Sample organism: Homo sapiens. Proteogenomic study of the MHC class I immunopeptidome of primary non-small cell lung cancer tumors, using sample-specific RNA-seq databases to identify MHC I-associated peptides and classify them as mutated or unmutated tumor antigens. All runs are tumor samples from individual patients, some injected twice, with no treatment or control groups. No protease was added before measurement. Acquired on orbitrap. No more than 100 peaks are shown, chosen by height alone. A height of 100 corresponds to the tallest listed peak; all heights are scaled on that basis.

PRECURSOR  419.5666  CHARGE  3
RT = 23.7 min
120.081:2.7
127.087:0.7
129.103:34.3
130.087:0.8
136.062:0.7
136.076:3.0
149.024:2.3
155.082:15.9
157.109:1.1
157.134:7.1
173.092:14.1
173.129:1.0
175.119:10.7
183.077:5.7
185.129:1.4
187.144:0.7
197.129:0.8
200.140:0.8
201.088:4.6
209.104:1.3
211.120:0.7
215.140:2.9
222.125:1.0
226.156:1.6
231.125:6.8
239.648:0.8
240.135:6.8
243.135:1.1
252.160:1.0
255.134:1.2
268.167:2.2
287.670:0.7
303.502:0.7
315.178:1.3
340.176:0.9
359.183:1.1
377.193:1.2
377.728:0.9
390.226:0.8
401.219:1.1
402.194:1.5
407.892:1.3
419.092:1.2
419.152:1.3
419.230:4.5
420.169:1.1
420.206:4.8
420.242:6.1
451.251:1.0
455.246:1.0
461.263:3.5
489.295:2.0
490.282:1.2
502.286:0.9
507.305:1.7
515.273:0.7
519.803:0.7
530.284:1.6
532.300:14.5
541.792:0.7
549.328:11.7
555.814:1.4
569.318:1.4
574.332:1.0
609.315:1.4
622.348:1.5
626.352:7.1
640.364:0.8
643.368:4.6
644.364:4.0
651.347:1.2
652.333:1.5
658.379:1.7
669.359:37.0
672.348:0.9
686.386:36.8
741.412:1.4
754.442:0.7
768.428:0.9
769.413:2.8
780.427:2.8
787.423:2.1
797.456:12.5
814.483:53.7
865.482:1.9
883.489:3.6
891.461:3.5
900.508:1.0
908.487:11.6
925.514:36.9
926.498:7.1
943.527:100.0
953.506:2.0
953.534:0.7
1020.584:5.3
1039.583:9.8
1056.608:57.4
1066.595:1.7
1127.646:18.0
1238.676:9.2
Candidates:
#1 EAIEKHARFR (confidence 99%)
Backbone bonds with an ion: 8 of 9
Species: Homo sapiens
Observed mass: 1255.678 Da
Residues whose order the peaks leave open: R8-F9
Peaks accounted for: 120.08 -> F immonium; 157.11 -> y1-H2O; 157.13 -> internal AI-CO; 173.09 -> a2; 175.12 -> y1; 183.08 -> b2-H2O; 185.13 -> internal AI; 201.09 -> b2; 209.10 -> internal HA; 215.14 -> internal IE-CO; 239.65 -> y3++; 243.14 -> internal IE; 315.18 -> y7+++; 461.26 -> y3-NH3; 519.80 -> y8-H2O++; 532.30 -> y4-NH3; 541.79 -> b9++; 549.33 -> y4; 555.81 -> y9-NH3++; 669.36 -> y5-NH3; 686.39 -> y5; 797.46 -> y6-NH3; 814.48 -> y6; 925.51 -> y7-H2O; 926.50 -> y7-NH3; 943.53 -> y7; 1039.58 -> y8-NH3; 1056.61 -> y8; 1127.65 -> y9